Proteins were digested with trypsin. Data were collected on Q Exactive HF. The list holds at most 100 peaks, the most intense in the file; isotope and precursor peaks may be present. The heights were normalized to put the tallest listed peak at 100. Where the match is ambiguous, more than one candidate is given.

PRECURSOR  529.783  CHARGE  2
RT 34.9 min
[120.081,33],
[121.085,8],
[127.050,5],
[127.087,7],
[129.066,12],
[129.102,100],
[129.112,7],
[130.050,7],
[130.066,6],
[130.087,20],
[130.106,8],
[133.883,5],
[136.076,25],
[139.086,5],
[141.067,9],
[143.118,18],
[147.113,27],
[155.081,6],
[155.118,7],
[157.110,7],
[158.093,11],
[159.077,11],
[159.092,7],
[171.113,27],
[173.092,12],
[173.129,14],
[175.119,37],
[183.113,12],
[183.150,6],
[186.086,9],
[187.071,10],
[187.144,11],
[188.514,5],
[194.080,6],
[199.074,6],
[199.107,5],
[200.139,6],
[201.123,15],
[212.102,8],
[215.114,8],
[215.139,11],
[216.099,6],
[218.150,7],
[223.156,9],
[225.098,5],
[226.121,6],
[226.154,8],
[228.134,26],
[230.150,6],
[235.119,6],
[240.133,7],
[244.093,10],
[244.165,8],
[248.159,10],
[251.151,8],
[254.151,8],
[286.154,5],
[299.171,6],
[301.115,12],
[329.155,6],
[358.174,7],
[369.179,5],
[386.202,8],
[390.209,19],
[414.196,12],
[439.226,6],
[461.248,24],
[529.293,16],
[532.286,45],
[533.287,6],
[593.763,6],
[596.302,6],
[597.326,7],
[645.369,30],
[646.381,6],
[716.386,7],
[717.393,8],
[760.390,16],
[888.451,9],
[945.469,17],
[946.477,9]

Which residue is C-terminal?
R = arginine.

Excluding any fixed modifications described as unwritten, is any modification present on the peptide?
Nope.

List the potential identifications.
LGGADLAASAGR [99%]

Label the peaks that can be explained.
129.112,Imm-R
143.118,a2
157.110,y1-H2O
158.093,y1-NH3
171.113,b2
175.119,y1
186.086,internal-GGA
200.139,a3
215.114,y2-NH3
216.099,internal-SAG
228.134,b3
244.093,internal-GAD
286.154,y3-NH3
299.171,b4
301.115,internal-GGAD
386.202,a5
390.209,y4
414.196,b5
461.248,y5
532.286,y6
533.287,y6 iso1
645.369,y7
760.390,y8
888.451,y10
945.469,y11
946.477,y11 iso1

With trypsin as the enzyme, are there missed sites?
No missed sites.

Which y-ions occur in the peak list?
y1, y4, y5, y6, y7, y8, y10 and y11.